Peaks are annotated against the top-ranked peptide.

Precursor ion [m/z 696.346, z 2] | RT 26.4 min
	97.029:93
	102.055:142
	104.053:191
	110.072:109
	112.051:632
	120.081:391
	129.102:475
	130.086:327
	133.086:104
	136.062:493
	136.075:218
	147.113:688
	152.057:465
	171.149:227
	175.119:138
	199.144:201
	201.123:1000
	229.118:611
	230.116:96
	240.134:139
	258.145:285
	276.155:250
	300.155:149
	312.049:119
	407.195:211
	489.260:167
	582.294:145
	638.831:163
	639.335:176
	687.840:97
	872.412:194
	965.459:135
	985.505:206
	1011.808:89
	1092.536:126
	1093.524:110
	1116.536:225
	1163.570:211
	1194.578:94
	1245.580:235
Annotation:
* 102.055 = E immonium
* 104.053 = M immonium
* 129.102 = y1-H2O
* 130.086 = y1-NH3
* 147.113 = y1
* 201.123 = a2
* 229.118 = b2
* 258.145 = y2-H2O
* 276.155 = y2
* 300.155 = b3
* 407.195 = y3
* 489.260 = y8++
* 582.294 = y10++
* 638.831 = y11++
* 639.335 = y11++ isotope
* 687.840 = prec-NH3++
* 872.412 = b8
* 985.505 = b9
* 1092.536 = y9
* 1116.536 = b10
* 1163.570 = y10
* 1245.580 = b11
Putative peptide: DLADTAREIMEK (confident)
Modifications: none | Elemental formula: C57H98N16O22S | Calculated mass: 1390.6762 Da | Share of listed intensity explained: 62% | Bonds covered: 8 of 11 | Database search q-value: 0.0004 | Source protein: Phosphoglycerate kinase (pgk, B8H4J9) | Location: 241-252 | Species: Caulobacter vibrioides | Residues the ladder does not order: T5-E8

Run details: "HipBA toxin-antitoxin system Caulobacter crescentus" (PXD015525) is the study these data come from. The sample material stems from Caulobacter vibrioides NA1000. Proteins were cut into peptides with trypsin. Precursors were fragmented using HCD; instrument: Q Exactive.